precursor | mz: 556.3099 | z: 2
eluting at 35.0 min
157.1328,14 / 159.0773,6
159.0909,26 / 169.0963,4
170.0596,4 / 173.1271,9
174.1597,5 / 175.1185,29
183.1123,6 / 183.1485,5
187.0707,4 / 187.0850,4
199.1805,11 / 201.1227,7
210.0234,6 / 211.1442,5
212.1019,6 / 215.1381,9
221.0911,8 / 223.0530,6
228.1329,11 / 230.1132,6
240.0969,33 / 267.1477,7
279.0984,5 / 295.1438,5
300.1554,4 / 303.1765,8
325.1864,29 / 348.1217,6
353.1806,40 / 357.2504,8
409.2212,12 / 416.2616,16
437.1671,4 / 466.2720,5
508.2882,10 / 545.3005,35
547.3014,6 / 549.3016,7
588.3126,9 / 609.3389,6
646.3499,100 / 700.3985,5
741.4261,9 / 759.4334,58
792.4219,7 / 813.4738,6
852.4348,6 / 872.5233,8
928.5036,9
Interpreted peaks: {"646.3499": "y5", "759.4334": "y6", "353.1806": "b3", "545.3005": "y4", "240.0969": "b2", "175.1185": "y1", "325.1864": "a3", "416.2616": "y3", "741.4261": "y6-H2O", "215.1381": "int LT", "303.1765": "y2", "872.5233": "y7", "549.3016": "b5-H2O", "212.1019": "a2", "547.3014": "parent-H2O^2+"}
Putative IDs:
  [Gln->pyro-Glu]-QQILTELQR	high
Formula: C48H82N14O16
Calculated mass: 1110.6033 Da
Share of listed intensity explained: 60%
Backbone bonds with an ion: 7 of 8
Precursor neutral mass: 1110.605 Da

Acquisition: Taxon: Nicotiana benthamiana. Experimental condition: material: leaf; treatment: biotin labelling; time: 30 min; extract: streptavidin enrichment of biotinylated proteins. Protein digestion was performed with trypsin. Spectra were acquired by HCD fragmentation; the instrument was Q Exactive.